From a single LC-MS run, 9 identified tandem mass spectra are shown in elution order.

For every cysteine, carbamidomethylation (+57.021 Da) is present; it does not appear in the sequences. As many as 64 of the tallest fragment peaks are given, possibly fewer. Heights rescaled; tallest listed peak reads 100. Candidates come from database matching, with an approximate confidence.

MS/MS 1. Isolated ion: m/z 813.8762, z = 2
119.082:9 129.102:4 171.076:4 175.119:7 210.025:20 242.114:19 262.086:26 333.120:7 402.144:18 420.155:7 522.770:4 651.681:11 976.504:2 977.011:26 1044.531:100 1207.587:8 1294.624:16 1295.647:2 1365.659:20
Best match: TCASYPETNDLISR
Conf.: probable
Mods: only the fixed ones
Explained intensity: 69%
From protein: GGDEF domain protein (PP_0165, Q88RG5)
Location: 303-316
Precursor neutral mass: 1625.738 Da
Annotated peaks: y9+ = 1044.531, b2+ = 262.086, y12+ = 1365.659, b4-H2O+ = 402.144, y11+ = 1294.624, y10+ = 1207.587, b3+ = 333.120, y1+ = 175.119, b4+ = 420.155, y9++ = 522.770

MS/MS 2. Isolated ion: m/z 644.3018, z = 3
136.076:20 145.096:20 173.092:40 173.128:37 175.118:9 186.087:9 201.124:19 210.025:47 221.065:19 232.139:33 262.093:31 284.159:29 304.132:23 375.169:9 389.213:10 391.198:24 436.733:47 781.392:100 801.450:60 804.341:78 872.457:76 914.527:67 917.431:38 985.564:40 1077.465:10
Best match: GQQGELQLCINDDLDGR
Conf.: probable
Mods: only the fixed ones
Explained intensity: 20%
From protein: Dehydrogenase subunit (PP_1661, Q88MB3)
Location: 715-731
Precursor neutral mass: 1929.884 Da
Annotated peaks: y7+ = 804.341, y8+ = 917.431, y2+ = 232.139, y9+ = 1077.465, y1+ = 175.118, b2+ = 186.087

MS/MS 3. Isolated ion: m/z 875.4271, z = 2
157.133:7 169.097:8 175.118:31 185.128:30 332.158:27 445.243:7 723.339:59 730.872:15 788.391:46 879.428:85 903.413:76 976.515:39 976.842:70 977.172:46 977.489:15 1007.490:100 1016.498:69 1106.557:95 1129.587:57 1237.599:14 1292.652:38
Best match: MGTPAYLIDGAEDLQR
Conf.: probable
Mods: none
Explained intensity: 39%
From protein: 4-hydroxy-3-methylbut-2-enyl diphosphate reductase (ispH, Q88Q89)
Location: 239-254
Precursor neutral mass: 1748.840 Da
Annotated peaks: y8+ = 903.413, y9+ = 1016.498, y10+ = 1129.587, y7+ = 788.391, y11+ = 1292.652, y1+ = 175.118, int PAY = 332.158, y13++ = 730.872, int PAYL = 445.243
Likely co-fragmented peptide: ALVNNMVQGVSQGFER [z=2] - b2+ = 185.128, y6+ = 723.339, y8+ = 879.428, y9+ = 1007.490, y10+ = 1106.557, y11+ = 1237.599

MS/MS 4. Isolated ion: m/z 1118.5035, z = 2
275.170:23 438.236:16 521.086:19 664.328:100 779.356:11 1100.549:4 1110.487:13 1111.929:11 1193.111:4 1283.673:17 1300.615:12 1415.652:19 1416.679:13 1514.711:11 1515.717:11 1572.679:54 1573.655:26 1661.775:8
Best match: NGATCAFVDAEHALDPEYAGK
Conf.: probable
Mods: only the fixed ones
Explained intensity: 72%
From protein: Protein RecA (recA, Q88ME4)
Location: 85-105
Precursor neutral mass: 2234.992 Da
Annotated peaks: y6+ = 664.328, b15+ = 1572.679, y3+ = 275.170, y13+ = 1415.652, y4+ = 438.236, y12+ = 1300.615, y14+ isotope = 1515.717, y14+ = 1514.711, y7+ = 779.356, y15+ = 1661.775, y10+ = 1100.549

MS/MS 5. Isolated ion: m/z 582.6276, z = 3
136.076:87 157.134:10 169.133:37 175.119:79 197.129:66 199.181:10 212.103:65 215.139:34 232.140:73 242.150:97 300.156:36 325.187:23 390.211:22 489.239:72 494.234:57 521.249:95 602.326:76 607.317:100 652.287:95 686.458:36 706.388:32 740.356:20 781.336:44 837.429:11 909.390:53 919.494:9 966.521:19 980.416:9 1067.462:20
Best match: AGLLPNLSAGAEMMNTR
Conf.: confident
Mods: none
Explained intensity: 39%
From protein: Outer membrane efflux protein (PP_4923, Q88DA4)
Location: 65-81
Precursor neutral mass: 1744.861 Da
Annotated peaks: b3+ = 242.150, y5+ = 652.287, y4+ = 521.249, y1+ = 175.119, y8+ = 909.390, y6+ = 781.336, int LPN = 325.187, y3+ = 390.211, y10+ = 1067.462, y9+ = 980.416
Likely co-fragmented peptide: LADLPESGQMVLFDGR [z=3] - y2+ = 232.140, b3+ = 300.156, y4+ = 494.234, y5+ = 607.317, y6+ = 706.388, y7+ = 837.429

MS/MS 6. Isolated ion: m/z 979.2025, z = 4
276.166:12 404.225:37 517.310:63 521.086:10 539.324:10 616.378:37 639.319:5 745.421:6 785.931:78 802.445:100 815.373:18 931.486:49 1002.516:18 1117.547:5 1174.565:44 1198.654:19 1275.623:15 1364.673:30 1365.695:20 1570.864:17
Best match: FSQYLLDSDKGYETVMQMGQTTNTGDAEGEVLQTR via the M+1 peak
Conf.: probable
Mods: none
Explained intensity: 69%
Precursor neutral mass: 3912.781 Da (M+1 peak)
Annotated peaks: y7+ = 802.445, y4+ = 517.310, y8+ = 931.486, y11+ = 1174.565, y5+ = 616.378, y3+ = 404.225, b14-H2O++ = 815.373, y9+ = 1002.516, y12+ = 1275.623, y2+ = 276.166, y6+ = 745.421, b5+ = 639.319, y10+ = 1117.547

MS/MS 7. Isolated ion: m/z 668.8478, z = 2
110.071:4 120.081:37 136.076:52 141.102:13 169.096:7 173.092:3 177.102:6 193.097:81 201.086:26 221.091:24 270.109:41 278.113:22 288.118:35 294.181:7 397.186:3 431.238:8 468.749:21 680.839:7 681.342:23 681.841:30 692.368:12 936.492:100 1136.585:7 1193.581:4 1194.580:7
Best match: AESLPFGIEAFR
Conf.: probable
Mods: none
Explained intensity: 48%
From protein: Formyltetrahydrofolate deformylase (purU-II, Q88N49)
Location: 53-64
Precursor neutral mass: 1335.681 Da
Annotated peaks: y8+ = 936.492, b3-H2O+ = 270.109, imm. F = 120.081, b3+ = 288.118, b2+ = 201.086, y8++ = 468.749, y6+ = 692.368, a2+ = 173.092

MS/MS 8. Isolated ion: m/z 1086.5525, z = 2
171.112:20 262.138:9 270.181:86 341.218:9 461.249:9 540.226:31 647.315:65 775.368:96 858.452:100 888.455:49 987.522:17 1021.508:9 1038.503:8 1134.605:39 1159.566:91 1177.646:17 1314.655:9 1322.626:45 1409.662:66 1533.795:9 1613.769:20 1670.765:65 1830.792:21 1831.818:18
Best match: (-17.03)-QLADEVGDKVLYPVSEAIDK
Conf.: probable
Mods: cyclisation to pyroglutamate on the N-terminus
Explained intensity: 24%
From protein: Citrate synthase (prpC, Q88KF5)
Location: 280-299
Precursor neutral mass: 2171.090 Da
Annotated peaks: y8+ = 858.452, y10+ = 1134.605, b5+ = 540.226, b12+ = 1314.655, y9+ = 1021.508, y14+ = 1533.795, y2+ = 262.138, b10+ = 1038.503
Likely co-fragmented peptide: GLVACGGFSYGDVLGAGEGWAK [z=2] - b2+ = 171.112, b3+ = 270.181, b4+ = 341.218, y4+ = 461.249, y8+ = 775.368, y9+ = 888.455, y10+ = 987.522, y12+ = 1159.566, y13+ = 1322.626, y14+ = 1409.662, y17+ = 1670.765, y18+ = 1830.792

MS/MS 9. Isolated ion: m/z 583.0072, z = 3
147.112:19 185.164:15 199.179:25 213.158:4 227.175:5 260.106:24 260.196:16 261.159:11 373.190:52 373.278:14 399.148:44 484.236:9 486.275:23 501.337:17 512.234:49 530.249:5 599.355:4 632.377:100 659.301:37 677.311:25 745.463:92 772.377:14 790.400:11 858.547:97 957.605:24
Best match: ETADLFLVLIMQLLK
Conf.: confident
Mods: none
Explained intensity: 98%
From protein: site-specific DNA-methyltransferase (adenine-specific) (hsdM, Q88DS8)
Location: 298-312
Precursor neutral mass: 1746.000 Da
Annotated peaks: y5+ = 632.377, y7+ = 858.547, y6+ = 745.463, int IMQ = 373.190, b5-H2O+ = 512.234, b4-H2O+ = 399.148, b6-H2O+ = 659.301, b6+ = 677.311, int LI-CO = 199.179, y8+ = 957.605, int MQ = 260.106, int LIMQ = 486.275, y1+ = 147.112, y4+ = 501.337, y2+ = 260.196, int LV-CO = 185.164, y3+ = 373.278, b7-H2O+ = 772.377, b7+ = 790.400, int LF = 261.159, b5+ = 530.249, int LI = 227.175, int LV = 213.158

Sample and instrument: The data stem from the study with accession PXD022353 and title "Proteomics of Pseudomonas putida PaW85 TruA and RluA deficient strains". Species: Pseudomonas putida KT2440. Sample conditions: strain: PaW85 (KT2440 isogenic); material: whole cells; genotype: rluA deletion; medium: M9 glucose + casamino acids; time: mid-log phase. Digestion was done with trypsin. Data were collected on LTQ Orbitrap XL.